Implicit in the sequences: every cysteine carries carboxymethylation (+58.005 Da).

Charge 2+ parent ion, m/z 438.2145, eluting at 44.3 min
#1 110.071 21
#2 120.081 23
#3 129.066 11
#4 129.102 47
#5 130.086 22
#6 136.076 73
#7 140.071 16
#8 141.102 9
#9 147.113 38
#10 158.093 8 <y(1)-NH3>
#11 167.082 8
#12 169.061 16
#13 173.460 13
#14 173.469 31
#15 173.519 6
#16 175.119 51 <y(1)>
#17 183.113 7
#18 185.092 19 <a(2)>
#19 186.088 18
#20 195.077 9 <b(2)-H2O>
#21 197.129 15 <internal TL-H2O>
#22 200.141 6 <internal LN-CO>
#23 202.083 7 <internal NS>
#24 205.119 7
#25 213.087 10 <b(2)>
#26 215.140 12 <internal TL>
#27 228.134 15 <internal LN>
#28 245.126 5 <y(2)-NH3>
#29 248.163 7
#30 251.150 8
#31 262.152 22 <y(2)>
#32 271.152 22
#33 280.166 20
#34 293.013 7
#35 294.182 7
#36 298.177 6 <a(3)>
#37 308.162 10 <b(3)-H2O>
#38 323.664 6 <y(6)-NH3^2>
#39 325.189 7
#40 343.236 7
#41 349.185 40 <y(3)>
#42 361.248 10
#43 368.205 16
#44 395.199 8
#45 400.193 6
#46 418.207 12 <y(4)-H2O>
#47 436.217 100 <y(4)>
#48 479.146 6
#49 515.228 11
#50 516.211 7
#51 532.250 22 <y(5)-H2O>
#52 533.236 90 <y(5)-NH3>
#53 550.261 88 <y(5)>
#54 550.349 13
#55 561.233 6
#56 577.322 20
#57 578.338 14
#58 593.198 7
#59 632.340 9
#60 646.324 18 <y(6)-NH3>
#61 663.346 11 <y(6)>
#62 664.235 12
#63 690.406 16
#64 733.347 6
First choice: [-17.0265]-QTLNSSSR
Confidence in the match: 99%
Not ruled out: none
Monoisotopic mass: 874.4145 Da; Precursor mass error: -0.0 ppm; Bond coverage: 6 of 7; Residues whose order the peaks leave open: Q1-T2

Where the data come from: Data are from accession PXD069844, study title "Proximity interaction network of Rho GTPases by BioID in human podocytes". The sample was obtained from Homo sapiens. Conditions of this sample: material: immortalized podocytes, streptavidin pulldown; treatment: BioID bait Rac1; genotype: nucleotide-free mutant. Digested with trypsin. Recorded on Orbitrap Fusion.